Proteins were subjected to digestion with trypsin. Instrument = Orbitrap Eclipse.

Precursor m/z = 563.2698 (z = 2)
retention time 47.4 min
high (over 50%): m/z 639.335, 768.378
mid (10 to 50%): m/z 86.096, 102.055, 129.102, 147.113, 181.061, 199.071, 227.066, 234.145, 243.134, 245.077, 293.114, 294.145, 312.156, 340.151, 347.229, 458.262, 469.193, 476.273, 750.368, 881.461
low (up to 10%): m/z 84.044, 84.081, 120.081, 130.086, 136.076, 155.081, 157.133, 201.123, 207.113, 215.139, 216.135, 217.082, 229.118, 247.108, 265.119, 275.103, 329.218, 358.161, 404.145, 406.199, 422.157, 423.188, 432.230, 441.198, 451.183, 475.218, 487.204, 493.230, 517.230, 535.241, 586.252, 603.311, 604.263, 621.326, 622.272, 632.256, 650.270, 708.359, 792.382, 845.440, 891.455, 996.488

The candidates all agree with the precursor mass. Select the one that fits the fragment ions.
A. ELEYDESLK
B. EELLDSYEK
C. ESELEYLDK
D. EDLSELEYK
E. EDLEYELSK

E, EDLEYELSK. Matches among the b and y ions: 7 for A, 2 for B, 3 for C, 6 for D and 12 for E.

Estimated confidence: 99%
Peak annotations:
147.113	y1
234.145	y2
347.229	y3
476.273	y4
639.335	y5
768.378	y6
881.461	y7
996.488	y8
245.077	b2
358.161	b3
487.204	b4
650.270	b5
129.102	y1-H2O
130.086	y1-NH3
216.135	y2-H2O
329.218	y3-H2O
458.262	y4-H2O
621.326	y5-H2O
750.368	y6-H2O
432.230	y7-H2O++
227.066	b2-H2O
340.151	b3-H2O
469.193	b4-H2O
632.256	b5-H2O
102.055	a1
217.082	a2
622.272	a5
201.123	int. LS
215.139	int. LE-CO
229.118	int. DL
243.134	int. LE
265.119	int. EY-CO
275.103	int. EY-H2O
293.114	int. EY
404.145	int. EYE-H2O
406.199	int. LEY
422.157	int. EYE
493.230	int. YELS
535.241	int. LEYE
84.044	immonium E-H2O
84.081	immonium K-NH3
86.096	immonium L/I
136.076	immonium Y